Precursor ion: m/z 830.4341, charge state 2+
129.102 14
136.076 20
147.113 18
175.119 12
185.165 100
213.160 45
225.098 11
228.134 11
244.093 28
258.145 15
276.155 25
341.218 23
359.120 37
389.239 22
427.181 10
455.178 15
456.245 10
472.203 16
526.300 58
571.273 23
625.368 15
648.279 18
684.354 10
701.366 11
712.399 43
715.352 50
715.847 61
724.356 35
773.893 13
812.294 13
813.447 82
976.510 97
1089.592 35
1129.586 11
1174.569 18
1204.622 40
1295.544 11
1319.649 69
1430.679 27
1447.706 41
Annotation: no assignments
First choice: not identified

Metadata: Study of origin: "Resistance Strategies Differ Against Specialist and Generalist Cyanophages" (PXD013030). The sample: organism: Synechococcus; treatment: cyanophage infection. Digestion of the proteins employed trypsin. Instrument = Q Exactive; fragmentation = HCD.